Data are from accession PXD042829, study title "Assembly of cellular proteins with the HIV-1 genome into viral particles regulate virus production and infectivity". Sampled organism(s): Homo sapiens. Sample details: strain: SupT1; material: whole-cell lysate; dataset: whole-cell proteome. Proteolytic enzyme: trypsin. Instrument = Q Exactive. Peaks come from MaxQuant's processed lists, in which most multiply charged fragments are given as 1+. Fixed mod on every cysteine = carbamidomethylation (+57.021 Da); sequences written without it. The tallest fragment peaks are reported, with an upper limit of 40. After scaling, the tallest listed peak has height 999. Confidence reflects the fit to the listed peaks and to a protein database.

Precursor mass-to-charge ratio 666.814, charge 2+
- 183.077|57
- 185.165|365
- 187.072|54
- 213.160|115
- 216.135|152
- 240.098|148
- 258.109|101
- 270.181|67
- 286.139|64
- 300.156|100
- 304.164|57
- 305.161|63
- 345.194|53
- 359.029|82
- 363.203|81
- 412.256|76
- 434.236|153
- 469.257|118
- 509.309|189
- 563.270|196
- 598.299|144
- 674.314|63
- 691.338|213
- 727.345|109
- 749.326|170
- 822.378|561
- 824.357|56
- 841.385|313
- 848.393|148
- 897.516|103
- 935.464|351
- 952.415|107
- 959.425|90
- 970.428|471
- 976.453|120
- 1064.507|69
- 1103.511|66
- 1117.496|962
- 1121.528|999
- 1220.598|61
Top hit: SKFENEEFFR
P(correct): 99%
Molecular formula: C61H85N15O19 | Monoisotopic mass: 1331.6146 Da | Protein: Core-binding factor subunit beta (CBFB, Q13951) | Location: 10-19 | Protein's organism: Homo sapiens | Residues the ladder does not order: S1-K2, F8-R10
Identified fragments:
- 183.077|57 [none]
- 185.165|365 [none]
- 187.072|54 [none]
- 213.160|115 [none]
- 216.135|152 [b2+]
- 240.098|148 [none]
- 258.109|101 [none]
- 270.181|67 [none]
- 286.139|64 [none]
- 300.156|100 [none]
- 304.164|57 [none]
- 305.161|63 [y2-NH3+]
- 345.194|53 [b3-H2O+]
- 359.029|82 [none]
- 363.203|81 [b3+]
- 412.256|76 [none]
- 434.236|153 [none]
- 469.257|118 [y3+]
- 509.309|189 [none]
- 563.270|196 [none]
- 598.299|144 [y4+]
- 674.314|63 [none]
- 691.338|213 [none]
- 727.345|109 [y5+]
- 749.326|170 [none]
- 822.378|561 [none]
- 824.357|56 [y6-NH3+]
- 841.385|313 [y6+]
- 848.393|148 [none]
- 897.516|103 [none]
- 935.464|351 [none]
- 952.415|107 [y7-H2O+]
- 959.425|90 [none]
- 970.428|471 [y7+]
- 976.453|120 [none]
- 1064.507|69 [none]
- 1103.511|66 [none]
- 1117.496|962 [y8+]
- 1121.528|999 [none]
- 1220.598|61 [none]